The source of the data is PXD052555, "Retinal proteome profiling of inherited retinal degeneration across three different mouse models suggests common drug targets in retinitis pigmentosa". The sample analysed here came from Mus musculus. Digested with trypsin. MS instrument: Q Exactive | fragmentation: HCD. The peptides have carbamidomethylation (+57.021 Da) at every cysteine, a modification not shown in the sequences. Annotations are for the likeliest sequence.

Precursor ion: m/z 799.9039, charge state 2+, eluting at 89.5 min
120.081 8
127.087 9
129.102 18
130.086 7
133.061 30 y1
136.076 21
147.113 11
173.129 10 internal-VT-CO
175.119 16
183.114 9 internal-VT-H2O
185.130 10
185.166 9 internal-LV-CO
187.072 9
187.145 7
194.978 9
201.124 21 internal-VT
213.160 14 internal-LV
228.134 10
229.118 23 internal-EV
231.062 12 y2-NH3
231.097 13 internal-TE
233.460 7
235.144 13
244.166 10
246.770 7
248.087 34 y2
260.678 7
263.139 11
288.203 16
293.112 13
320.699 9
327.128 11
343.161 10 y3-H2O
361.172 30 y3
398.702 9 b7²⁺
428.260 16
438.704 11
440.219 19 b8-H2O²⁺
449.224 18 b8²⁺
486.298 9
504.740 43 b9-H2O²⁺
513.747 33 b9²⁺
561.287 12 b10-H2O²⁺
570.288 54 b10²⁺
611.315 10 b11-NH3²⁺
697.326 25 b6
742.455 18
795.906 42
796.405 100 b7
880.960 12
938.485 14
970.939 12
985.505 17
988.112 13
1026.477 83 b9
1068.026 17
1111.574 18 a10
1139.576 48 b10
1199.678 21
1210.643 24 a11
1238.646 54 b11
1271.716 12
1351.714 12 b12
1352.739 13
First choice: NRAPEEVTELVLDN
P(correct): 99%
Lower-ranked matches: -
Modifications: none
Molecular formula: C67H111N19O26
Calculated monoisotopic mass: 1597.7948 Da
Error: -0.9 ppm
Matched intensity: 63%
Backbone bonds with an ion: 8 of 13
Protein match: Acidic leucine-rich nuclear phosphoprotein 32 family member E (Anp32e, P97822)
Residues: 13-26
Species: Mus musculus
Specificity: one end was not made by the enzyme
Order not shown by the fragments: N1-E6